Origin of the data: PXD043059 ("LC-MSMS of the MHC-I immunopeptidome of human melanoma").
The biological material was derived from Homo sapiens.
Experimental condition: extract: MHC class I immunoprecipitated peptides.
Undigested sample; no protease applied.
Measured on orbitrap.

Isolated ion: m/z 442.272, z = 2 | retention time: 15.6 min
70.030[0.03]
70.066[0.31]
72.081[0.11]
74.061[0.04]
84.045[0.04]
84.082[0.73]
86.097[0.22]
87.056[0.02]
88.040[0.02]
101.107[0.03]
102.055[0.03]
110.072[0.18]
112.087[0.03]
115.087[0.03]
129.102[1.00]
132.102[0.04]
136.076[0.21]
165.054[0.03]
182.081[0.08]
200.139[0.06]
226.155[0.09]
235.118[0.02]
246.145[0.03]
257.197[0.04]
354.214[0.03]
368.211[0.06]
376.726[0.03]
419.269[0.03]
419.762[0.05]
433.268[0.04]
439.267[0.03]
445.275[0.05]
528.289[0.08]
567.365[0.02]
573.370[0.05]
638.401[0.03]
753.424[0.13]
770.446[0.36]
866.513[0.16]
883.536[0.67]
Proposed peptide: (-17.03)-QAKKKANL, probability 90%
Formula: C39H70N12O11 | Calculated mass: 882.5287 Da | Backbone bonds with an ion: 5 of 7 | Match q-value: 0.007 | Protein match: 26S proteasome regulatory subunit 6A (PSMC3, P17980) | Residues: 428-435 | Protein's organism: Homo sapiens | Neutral mass: 882.529 Da | Stretches of unproven order: Q1-K3
Assigned peaks: y1 (132.102), y2 (246.145), y4 (445.275), y5 (573.370), b4 (439.267), b5 (567.365), b6 (638.401), b7++ (376.726), b7-NH3++ (368.211), a1 (84.045), prec-H2O++ (433.268), prec (883.536), Imm-K-NH3 (84.082), Imm-L/I (86.097), Imm-N (87.056), Imm-K (101.107)